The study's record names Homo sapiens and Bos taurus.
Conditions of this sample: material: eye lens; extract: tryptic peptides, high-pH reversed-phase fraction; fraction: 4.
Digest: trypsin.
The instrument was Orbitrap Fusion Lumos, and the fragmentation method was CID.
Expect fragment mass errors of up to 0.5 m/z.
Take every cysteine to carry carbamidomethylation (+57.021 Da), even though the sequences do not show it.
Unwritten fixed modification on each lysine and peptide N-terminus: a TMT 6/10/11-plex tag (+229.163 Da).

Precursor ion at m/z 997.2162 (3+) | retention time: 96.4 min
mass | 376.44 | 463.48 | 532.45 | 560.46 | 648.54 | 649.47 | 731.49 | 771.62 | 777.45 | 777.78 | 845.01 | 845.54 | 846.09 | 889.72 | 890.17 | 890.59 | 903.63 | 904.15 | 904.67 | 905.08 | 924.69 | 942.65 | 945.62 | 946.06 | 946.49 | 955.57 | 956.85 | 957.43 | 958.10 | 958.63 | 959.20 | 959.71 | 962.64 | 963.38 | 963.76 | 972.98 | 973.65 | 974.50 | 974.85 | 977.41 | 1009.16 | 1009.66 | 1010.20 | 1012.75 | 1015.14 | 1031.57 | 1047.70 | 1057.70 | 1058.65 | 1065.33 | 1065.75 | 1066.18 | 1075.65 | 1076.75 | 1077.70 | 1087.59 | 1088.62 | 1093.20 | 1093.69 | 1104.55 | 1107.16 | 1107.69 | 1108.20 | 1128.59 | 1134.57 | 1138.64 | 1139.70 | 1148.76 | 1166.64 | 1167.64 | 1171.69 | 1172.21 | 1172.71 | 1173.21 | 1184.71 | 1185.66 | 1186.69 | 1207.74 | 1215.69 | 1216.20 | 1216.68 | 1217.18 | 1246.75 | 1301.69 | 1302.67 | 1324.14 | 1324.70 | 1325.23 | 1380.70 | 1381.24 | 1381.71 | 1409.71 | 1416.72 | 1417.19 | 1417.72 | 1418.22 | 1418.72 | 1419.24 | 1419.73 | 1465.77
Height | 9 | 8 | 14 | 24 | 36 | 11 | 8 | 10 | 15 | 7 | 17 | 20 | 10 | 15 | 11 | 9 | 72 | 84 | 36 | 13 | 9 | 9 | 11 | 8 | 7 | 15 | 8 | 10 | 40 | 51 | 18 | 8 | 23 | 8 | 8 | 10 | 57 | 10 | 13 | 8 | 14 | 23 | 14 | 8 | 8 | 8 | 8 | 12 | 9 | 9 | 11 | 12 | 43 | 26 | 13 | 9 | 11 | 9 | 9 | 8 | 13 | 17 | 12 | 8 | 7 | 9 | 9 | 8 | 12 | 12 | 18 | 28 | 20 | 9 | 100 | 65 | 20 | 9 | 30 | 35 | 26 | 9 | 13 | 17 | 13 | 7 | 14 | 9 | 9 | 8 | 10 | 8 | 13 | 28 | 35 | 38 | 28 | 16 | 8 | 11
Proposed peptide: LGCPGFTLPEFKPNPVEGGASK (99%)
Modifications: only the fixed ones
Formula: C128[13C]12H220N29[15N]3O37S
Theoretical neutral mass: 2988.6351 Da
Mass error: -2.8 ppm
Share of listed intensity explained: 43%
Source protein: Glutamate--cysteine ligase (GCLC, A0A3Q1MN33)
Taxon: Bos taurus
Order not shown by the fragments: G2-C3, P4-G5, P15-V16, G18-A20
Assigned peaks: 376.44 -> y1 +K; 463.48 -> y2 +S; 648.54 -> y5 +GGA; 777.45 -> y6 +E; 973.65 -> y8 +PV; 1087.59 -> y9 +N; 1184.71 -> y10 +P; 771.62 -> y11^2+ +K; 845.01 -> y12^2+ +F; 958.10 -> y14^2+ +PE; 1065.33 -> y16^2+ +TL; 1138.64 -> y17^2+ +F; 1215.69 -> y19^2+ +PG; 1324.14 -> y21^2+ +GC; 560.46 -> b3 +LGC; 962.64 -> b7; 1075.65 -> b8 +L; 1172.71 -> b9 +P; 1301.69 -> b10 +E; 903.63 -> b12^2+ +FK; 1009.16 -> b14^2+ +PN; 1107.16 -> b16^2+ +PV; 1171.69 -> b17^2+ +E; 955.57 -> y8-18; 532.45 -> a3; 1047.70 -> a8; 1057.70 -> b15^2+ or b8-18; 649.47 -> y5 M+1; 974.50 -> y8 M+1; 1076.75 -> b8 M+1; 1185.66 -> y10 M+1; 1302.67 -> b10 M+1